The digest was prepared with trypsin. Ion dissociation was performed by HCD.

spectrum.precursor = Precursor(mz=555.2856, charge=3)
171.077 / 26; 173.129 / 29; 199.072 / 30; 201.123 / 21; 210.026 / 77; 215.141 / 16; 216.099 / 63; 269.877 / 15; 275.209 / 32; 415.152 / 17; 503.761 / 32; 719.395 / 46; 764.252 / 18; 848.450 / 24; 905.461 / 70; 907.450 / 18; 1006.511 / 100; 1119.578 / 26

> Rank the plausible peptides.
TNESLLTGESEDIKK
Assignment confidence: 99%

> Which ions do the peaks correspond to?
173.129 [internal SL-CO] | 199.072 [b2-NH3+] | 201.123 [internal SL] | 215.141 [internal LT] | 216.099 [b2+] | 275.209 [y2+] | 415.152 [b4-NH3+] | 503.761 [y9++] | 719.395 [y6+] | 848.450 [y7+] | 905.461 [y8+] | 1006.511 [y9+]

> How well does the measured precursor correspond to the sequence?
Calculation gives m/z 555.2843, hence an error of +2.3 ppm.